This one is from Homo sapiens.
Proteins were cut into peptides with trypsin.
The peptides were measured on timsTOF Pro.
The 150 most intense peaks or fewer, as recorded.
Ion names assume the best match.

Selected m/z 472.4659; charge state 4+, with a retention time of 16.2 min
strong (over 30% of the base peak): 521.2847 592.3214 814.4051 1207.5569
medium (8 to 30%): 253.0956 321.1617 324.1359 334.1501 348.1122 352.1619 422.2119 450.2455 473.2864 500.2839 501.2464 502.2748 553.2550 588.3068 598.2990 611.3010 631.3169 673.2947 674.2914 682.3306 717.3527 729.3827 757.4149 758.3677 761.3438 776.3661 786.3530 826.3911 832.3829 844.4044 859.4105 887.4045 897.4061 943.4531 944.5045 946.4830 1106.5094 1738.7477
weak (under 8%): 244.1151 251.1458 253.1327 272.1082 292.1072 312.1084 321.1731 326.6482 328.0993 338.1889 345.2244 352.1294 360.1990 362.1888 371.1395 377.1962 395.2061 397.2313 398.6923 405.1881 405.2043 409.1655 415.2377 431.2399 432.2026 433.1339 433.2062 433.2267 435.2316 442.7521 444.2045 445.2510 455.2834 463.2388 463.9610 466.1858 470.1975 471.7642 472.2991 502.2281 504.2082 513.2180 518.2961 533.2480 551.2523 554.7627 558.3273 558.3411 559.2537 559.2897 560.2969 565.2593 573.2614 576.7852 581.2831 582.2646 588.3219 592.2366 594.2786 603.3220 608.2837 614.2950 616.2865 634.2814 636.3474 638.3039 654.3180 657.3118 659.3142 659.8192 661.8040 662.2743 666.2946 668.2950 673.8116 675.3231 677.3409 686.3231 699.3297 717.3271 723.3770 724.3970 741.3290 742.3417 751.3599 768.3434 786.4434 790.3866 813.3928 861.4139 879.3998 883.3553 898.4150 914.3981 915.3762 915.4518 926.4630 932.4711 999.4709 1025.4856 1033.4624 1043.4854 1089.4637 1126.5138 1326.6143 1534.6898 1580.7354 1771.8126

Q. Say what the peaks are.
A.
321.16,y2
405.19,y3-NH3
422.21,y3
533.25,y4-H2O
551.25,y4
662.27,b6-H2O
673.81,y11-NH3^2
682.33,y11^2
742.34,y12-NH3^2
776.37,y6
915.45,y7-NH3
932.47,y7
1106.51,y8
1207.56,y9
1771.81,y14

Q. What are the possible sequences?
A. DPC(pam)HGVTC(pam)RPQETC(pam)K 99%

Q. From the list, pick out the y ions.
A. y2, y3, y4, y6, y7, y8, y9, y11 and y14.